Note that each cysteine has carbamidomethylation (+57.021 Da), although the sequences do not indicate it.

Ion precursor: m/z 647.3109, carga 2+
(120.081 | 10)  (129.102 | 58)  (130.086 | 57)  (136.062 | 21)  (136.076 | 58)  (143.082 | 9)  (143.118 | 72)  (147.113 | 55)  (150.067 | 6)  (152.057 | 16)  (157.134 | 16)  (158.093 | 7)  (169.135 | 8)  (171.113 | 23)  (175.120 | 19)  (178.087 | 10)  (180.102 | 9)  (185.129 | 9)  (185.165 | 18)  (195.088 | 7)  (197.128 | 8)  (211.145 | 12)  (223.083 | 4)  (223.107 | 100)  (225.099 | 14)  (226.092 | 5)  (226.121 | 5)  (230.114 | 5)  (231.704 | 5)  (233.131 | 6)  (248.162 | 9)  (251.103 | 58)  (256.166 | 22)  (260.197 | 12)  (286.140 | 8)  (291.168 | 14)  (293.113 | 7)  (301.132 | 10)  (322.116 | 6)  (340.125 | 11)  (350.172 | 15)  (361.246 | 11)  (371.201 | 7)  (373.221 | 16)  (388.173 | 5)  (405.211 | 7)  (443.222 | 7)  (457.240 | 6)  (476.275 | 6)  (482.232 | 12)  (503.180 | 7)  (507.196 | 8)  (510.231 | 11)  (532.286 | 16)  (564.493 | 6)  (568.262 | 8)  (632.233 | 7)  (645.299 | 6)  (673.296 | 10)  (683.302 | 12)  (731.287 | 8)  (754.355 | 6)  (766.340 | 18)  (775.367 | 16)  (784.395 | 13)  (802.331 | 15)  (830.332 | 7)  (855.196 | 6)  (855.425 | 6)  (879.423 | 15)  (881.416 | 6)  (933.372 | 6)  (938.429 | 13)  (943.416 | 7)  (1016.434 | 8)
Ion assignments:
147.113 y1 +K
260.197 y2 +I
361.246 y3 +T
784.395 y6 +YEM
171.113 b2 +GI
286.140 b3 +D
510.231 b5 +SH
673.296 b6 +Y
802.331 b7 +E
933.372 b8 +M
129.102 y1-H2O
130.086 y1-NH3
143.118 a2
645.299 a6
322.116 internal-DSH-H2O
340.125 internal-DSH
136.076 immonium Y
Matches:
1) GIDSHYEMTIK 99%
Modified residues: none
Formula: C56H88N14O19S
Mass error: +0.1 ppm
Intensity explained: 38%
Backbone bonds with an ion: 8 of 10
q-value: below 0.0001
Source protein: Adenylate cyclase-like protein (PMI2360, B4EW48)
Position in protein: 60-70
Organism: Proteus mirabilis
Order taken from the database: G1-I2, S4-H5
Likely co-fragmented peptide: SYVLM(ox)DYNSGK, charge 2, m/z 646.80; its peaks: b2 251.103, y3 291.168, b3 350.172, y4 405.211, y6 683.302, y7 830.332, y8 943.416

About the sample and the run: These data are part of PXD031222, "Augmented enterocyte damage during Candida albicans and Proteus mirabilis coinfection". Species listed for the study: Candida albicans and Proteus mirabilis HI4320. Recorded for this sample: strain: HI4320; medium: KBM cell culture medium; treatment: none (unconditioned medium); time: 5 h. The enzyme used for digestion was trypsin. What were the spectra measured on? Q Exactive HF.